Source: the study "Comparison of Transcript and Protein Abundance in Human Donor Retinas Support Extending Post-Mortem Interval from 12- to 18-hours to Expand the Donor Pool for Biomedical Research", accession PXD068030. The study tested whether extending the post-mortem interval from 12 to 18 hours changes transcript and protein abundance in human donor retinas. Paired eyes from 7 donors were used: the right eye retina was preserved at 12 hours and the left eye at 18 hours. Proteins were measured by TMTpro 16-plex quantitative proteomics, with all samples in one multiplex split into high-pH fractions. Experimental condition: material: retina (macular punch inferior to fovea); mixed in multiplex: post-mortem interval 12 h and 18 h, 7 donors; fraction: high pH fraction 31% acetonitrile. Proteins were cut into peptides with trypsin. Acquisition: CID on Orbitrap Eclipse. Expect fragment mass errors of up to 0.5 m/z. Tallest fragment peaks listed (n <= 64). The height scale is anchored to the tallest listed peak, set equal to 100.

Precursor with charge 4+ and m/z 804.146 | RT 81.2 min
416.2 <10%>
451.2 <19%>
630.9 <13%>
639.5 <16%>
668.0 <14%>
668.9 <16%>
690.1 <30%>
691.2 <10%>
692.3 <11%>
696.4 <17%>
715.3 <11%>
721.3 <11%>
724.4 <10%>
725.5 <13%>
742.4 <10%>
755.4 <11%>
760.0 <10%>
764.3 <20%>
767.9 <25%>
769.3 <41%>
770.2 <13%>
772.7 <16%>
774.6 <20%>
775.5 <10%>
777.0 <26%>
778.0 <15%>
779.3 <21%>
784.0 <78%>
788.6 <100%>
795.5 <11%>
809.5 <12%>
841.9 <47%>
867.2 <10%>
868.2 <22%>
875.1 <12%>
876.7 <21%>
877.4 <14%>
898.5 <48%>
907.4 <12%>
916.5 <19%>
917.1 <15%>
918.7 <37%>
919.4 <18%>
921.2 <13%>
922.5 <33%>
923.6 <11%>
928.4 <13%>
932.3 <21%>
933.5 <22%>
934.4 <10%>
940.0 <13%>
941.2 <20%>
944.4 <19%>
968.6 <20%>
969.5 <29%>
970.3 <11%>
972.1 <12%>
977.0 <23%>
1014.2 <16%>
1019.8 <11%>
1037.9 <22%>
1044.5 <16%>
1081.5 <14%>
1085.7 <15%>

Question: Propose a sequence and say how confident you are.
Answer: [TMTpro]-DLYILMSHTSGSAAEAFAHTM[Oxidation]QDLQR, probability 0.99

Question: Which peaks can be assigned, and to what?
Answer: [(918.7, "y17++"), (922.5, "b5"), (690.1, "b9++"), (876.7, "b14++"), (941.2, "b15++"), (696.4, "b3"), (1044.5, "y8"), (639.5, "b8++"), (1085.7, "b18++"), (875.1, "y16++"), (907.4, "y7"), (809.5, "b4"), (923.6, "b5 isotope"), (416.2, "y3")]

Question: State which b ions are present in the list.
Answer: b3, b4, b5, b8, b9, b14, b15 and b18.